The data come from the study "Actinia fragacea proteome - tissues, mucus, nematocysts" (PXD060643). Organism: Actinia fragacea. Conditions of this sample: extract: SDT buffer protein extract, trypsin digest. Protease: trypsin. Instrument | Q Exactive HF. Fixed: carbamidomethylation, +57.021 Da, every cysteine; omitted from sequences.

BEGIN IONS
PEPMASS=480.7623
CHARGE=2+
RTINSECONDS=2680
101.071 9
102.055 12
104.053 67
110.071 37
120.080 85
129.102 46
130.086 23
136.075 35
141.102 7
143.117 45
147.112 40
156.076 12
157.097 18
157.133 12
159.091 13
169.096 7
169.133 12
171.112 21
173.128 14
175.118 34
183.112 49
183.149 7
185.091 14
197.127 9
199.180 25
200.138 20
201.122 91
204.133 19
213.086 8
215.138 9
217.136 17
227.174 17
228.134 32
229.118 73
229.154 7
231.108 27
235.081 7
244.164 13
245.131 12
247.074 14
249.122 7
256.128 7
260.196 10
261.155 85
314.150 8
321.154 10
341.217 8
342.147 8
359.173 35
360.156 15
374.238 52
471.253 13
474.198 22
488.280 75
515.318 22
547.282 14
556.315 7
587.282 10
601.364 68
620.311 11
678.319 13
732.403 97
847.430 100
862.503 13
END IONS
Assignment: IDMLNIGGK (high, 99%)
Formula: C41H73N11O13S | Share of listed intensity explained: 64% | Bonds covered: 8 of 8 | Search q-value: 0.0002 | From protein: Enhancer of mRNA-decapping protein 4-like isoform X1 (LOC116289775, A0A6P8H813) | Location: 13-21 | Precursor neutral mass: 959.510 Da | Residues the ladder does not order: none
Annotated peaks: y1+ = 147.112 | y2+ = 204.133 | y3+ = 261.155 | y4+ = 374.238 | y5+ = 488.280 | y6+ = 601.364 | y7+ = 732.403 | y8+ = 847.430 | b2+ = 229.118 | b3+ = 360.156 | b5+ = 587.282 | y1-H2O+ = 129.102 | y1-NH3+ = 130.086 | y5-NH3+ = 471.253 | b3-H2O+ = 342.147 | a2+ = 201.122 | int. IG-CO = 143.117 | int. IG = 171.112 | int. LN-CO = 200.138 | int. ML-CO = 217.136 | int. LN = 228.134 | int. ML = 245.131 | int. DM = 247.074 | int. LNI = 341.217 | int. MLN = 359.173 | int. DMLN = 474.198 | M immonium = 104.053